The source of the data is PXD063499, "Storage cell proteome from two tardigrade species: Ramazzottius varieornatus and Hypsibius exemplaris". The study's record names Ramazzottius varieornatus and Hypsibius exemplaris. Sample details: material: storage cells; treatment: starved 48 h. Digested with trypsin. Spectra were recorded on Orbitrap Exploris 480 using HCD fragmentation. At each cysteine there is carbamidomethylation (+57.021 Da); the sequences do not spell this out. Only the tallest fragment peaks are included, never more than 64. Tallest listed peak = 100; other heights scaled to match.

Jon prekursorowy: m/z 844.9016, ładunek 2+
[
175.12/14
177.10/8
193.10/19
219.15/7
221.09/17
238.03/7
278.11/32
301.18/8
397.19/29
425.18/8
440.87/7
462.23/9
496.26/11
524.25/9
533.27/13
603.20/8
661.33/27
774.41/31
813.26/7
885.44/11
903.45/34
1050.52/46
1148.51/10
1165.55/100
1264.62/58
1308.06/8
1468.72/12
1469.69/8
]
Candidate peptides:
#1 GYGFVDFEIQASAER (confidence 99%)
Molecular formula: C76H109N19O25 | Theoretical neutral mass: 1687.7842 Da | Precursor error: +2.6 ppm | Matched intensity: 88% | Cleavages seen: 11 of 14 | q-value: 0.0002 | Protein's organism: Ramazzottius varieornatus | Observed mass: 1687.789 Da
Ions assigned: 1165.55 is y10, 1264.62 is y11, 1050.52 is y9, 903.45 is y8, 278.11 is b3, 774.41 is y7, 397.19 is a4, 661.33 is y6, 193.10 is a2, 221.09 is b2, 175.12 is y1, 533.27 is y5, 1468.72 is y13, 496.26 is a5, 885.44 is y8-H2O, 1148.51 is y10-NH3, 524.25 is b5, 462.23 is y4, 425.18 is b4